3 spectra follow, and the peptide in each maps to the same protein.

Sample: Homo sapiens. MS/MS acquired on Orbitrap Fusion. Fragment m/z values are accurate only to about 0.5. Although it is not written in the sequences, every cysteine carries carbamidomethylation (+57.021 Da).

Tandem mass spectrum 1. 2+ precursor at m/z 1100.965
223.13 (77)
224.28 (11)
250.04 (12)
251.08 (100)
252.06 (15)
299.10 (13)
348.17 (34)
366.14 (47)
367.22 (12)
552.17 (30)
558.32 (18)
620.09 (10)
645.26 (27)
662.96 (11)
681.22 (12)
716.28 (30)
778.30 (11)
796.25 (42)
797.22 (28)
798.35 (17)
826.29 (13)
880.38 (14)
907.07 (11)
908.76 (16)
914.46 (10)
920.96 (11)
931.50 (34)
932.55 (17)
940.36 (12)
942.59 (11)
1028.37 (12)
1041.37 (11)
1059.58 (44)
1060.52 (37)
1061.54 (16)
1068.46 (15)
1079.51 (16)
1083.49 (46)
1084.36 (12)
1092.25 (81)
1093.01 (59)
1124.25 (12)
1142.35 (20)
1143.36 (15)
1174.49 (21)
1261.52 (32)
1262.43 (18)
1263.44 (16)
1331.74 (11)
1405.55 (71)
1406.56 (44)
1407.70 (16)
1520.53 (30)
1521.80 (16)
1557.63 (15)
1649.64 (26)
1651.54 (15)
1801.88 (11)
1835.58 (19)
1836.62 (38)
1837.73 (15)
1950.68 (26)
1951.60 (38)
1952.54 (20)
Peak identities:
ion	m/z
a2	223.13
b2	251.08
y3	299.10
b3-H2O	348.17
b3	366.14
b3 M+1	367.22
b5	552.17
y6	558.32
y7	645.26
b6	681.22
y8	716.28
b7-H2O	778.30
b7	796.25
y9-H2O	826.29
y10-NH3	914.46
y10	931.50
y10 M+1	932.55
b9	940.36
y11-H2O	1041.37
y11	1059.58
y11 M+1	1060.52
parent-H2O²⁺	1092.25
b11	1142.35
b11 M+1	1143.36
y12	1174.49
y13	1261.52
y13 M+1	1262.43
y15	1405.55
y15 M+1	1406.56
y16	1520.53
y17	1649.64
y19	1835.58
y20	1950.68
y20 M+1	1951.60
Candidates, best first:
* HLDGEEDGSSDQSQASGTTGGR(+10.01) (99%)

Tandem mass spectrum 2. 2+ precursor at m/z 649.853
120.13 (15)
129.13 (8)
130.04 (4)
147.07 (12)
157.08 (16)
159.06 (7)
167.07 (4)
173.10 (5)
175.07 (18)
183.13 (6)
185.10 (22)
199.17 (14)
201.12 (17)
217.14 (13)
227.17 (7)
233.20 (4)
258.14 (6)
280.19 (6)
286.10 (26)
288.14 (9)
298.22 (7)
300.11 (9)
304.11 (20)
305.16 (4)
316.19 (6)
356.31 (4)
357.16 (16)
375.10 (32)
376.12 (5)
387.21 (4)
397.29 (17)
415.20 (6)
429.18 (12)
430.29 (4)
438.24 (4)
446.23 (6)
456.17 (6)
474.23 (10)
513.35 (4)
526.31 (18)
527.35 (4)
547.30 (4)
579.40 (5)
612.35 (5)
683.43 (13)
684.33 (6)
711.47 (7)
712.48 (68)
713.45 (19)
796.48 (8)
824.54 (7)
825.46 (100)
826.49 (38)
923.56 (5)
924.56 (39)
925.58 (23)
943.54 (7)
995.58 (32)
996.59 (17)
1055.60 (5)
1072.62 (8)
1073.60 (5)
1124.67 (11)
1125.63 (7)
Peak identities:
ion	m/z
a2	147.07
b2-H2O	157.08
immonium W	159.06
y1-H2O	167.07
b2	175.07
y1	185.10
y2-H2O	280.19
b3-H2O	286.10
y2	298.22
b3	304.11
b4-H2O	357.16
b4	375.10
b4 M+1	376.12
y3	397.29
a5	446.23
b5-H2O	456.17
b5	474.23
y4	526.31
y4 M+1	527.35
y5	712.48
y5 M+1	713.45
y6	825.46
y6 M+1	826.49
y7	924.56
y7 M+1	925.58
y8	995.58
y8 M+1	996.59
y9	1124.67
y9 M+1	1125.63
Candidates, best first:
* SSEAVIWEVLR(+10.01) (99%)

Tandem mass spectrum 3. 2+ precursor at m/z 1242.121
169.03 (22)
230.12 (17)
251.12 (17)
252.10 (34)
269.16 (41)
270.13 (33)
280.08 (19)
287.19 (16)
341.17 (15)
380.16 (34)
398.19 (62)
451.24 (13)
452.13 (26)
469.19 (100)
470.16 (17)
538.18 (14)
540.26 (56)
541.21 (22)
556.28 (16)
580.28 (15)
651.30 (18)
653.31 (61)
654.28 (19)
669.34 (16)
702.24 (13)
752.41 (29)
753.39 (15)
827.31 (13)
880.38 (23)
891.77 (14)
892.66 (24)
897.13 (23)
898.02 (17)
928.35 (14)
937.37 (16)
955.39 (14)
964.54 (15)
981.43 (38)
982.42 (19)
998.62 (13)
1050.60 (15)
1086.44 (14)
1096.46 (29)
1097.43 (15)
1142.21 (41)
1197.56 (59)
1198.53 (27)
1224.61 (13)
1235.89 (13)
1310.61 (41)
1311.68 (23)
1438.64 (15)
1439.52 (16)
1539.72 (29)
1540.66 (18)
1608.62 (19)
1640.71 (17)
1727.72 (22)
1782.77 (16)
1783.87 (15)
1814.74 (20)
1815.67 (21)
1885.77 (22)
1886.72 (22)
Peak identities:
ion	m/z
y2-H2O	251.12
y2-NH3	252.10
y2	269.16
b3-H2O	280.08
a4	341.17
y3-H2O	380.16
y3	398.19
y4-H2O	451.24
b5-H2O or y4-NH3	452.13
y4	469.19
b5	470.16
y5	540.26
y5 M+1	541.21
b6-H2O	580.28
b7-H2O	651.30
y6	653.31
y6 M+1	654.28
b7	669.34
y7	752.41
y7 M+1	753.39
y8	880.38
y9-NH3	964.54
y9	981.43
y9 M+1	982.42
y19-H2O²⁺	998.62
y10	1096.46
y10 M+1	1097.43
y22²⁺	1142.21
y11	1197.56
y11 M+1	1198.53
y12	1310.61
y12 M+1	1311.68
y13	1438.64
y13 M+1	1439.52
y14	1539.72
y14 M+1	1540.66
y15	1640.71
y16	1727.72
y17	1814.74
y17 M+1	1815.67
y18	1885.77
y18 M+1	1886.72
Candidates, best first:
* EAPATQASSTTQLTDTQVLAAENK(+8.01) (99%)

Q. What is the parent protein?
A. Melanoma-associated antigen D2 (MAGED2, Q9UNF1).

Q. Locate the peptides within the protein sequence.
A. EAPATQASSTTQLTDTQVLAAENK (77-100), HLDGEEDGSSDQSQASGTTGGR (182-203), SSEAVIWEVLR (386-396).

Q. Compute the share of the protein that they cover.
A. 57 out of 606 residues (9%).